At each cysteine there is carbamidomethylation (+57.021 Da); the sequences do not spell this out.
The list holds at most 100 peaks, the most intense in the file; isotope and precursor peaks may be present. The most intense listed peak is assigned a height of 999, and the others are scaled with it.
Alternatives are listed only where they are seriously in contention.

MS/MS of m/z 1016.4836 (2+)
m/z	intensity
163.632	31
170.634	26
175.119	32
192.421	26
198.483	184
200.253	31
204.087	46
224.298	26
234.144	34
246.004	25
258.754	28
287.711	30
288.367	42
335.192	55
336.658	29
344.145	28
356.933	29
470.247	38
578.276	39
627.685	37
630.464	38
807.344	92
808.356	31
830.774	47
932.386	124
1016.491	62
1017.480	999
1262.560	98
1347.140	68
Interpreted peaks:
* 1262.560 = y12
* 807.344 = y7
* 335.192 = y3
* 578.276 = y5
* 234.144 = y2
* 344.145 = int(DDL)
Proposed peptide: AIKNDDLGANNVNDDQTSK (fairly high, 90%)
Mods: none | Calculated monoisotopic mass: 2030.9505 Da | Mass error: +1.1 ppm | Intensity explained: 15% | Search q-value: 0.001 | Source protein: Agenet-like domain-containing protein (A0A3Q0KGB7) | Position in protein: 763-781 | Taxon: Schistosoma mansoni | Observed mass: 2030.953 Da | Order taken from the database: A1-L7, G8-V12, N13-D14, D15-Q16, S18-K19

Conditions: Sample: Schistosoma mansoni. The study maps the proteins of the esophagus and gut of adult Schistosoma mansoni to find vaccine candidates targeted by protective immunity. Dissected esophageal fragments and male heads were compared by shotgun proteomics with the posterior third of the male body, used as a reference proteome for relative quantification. Experimental condition: material: esophageal fragment; time: adult, 45 days after mouse infection. The proteins were cleaved with trypsin.